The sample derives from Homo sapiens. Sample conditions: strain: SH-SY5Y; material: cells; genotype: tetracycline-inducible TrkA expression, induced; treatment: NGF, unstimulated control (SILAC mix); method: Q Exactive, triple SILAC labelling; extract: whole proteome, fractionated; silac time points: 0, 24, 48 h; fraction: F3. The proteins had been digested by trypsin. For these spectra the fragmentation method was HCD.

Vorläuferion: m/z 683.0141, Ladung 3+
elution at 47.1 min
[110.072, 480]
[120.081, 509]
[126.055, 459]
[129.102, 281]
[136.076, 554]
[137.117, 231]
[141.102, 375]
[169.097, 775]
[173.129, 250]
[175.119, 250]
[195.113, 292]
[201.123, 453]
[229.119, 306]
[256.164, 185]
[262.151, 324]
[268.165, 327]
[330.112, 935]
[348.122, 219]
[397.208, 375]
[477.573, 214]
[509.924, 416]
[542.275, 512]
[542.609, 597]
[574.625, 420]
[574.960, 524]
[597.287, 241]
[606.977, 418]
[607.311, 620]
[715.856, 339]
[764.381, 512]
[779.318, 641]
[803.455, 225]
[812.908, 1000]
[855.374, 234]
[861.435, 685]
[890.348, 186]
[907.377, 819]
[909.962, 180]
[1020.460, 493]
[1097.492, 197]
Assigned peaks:
175.119: y_1 +R
262.151: y_2 +S
715.856: y_13 2+
764.381: y_14 2+ +P
812.908: y_15 2+ +P
861.435: y_16 2+ +P
574.625: y_16 3+
909.962: y_17 2+ +P
606.977: y_17 3+
229.119: b_2 +DL
201.123: a_2
136.076: imm(Y)
574.960: y_16 3+ M+1
607.311: y_17 3+ M+1
Best candidate: DLPPPPPPDRPYSVGAESR
ID confidence: good, 90%
Also possible: none
Modifications: none | Calculated monoisotopic mass: 2046.0171 Da | Precursor mass error: +1.7 ppm | Explained intensity: 39% | Bond coverage: 7 of 18 | Source protein: E3 ubiquitin-protein ligase CBL (CBL, P22681) | Taxon: Homo sapiens